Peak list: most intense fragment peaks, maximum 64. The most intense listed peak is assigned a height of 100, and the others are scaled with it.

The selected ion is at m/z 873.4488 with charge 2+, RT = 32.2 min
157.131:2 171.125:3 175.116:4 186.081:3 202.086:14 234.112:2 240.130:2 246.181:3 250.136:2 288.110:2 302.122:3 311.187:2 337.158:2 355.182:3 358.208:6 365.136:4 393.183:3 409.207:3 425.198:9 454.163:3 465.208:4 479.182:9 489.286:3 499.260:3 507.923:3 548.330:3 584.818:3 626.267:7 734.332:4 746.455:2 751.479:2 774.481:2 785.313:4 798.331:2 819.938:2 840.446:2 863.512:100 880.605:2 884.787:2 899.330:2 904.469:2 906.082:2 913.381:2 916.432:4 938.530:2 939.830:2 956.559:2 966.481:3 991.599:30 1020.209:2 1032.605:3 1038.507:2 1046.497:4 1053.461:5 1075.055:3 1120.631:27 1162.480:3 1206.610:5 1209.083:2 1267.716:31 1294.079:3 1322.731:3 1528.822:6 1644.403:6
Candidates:
1. SNYNFEKPFLFLAR (prob. 90%)
Calculated mass: 1744.8937 Da; Precursor error: -6.1 ppm; Intensity explained: 59%; Observed mass: 1744.883 Da; Stretches of unproven order: S1-N2, Y3-N4, P8-A13
Marked peaks: 175.116 y1, 202.086 b2, 358.208 int PFL, 479.182 b4, 489.286 y4-NH3, 626.267 b5, 863.512 y7, 991.599 y8, 1120.631 y9, 1267.716 y10

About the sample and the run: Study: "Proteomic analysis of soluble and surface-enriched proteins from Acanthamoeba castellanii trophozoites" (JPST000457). Sample details: organism: Acanthamoeba castellanii; material: trophozoite cells; method: SDS-PAGE gel bands, nanoESI LC-MS/MS. Digestion: trypsin.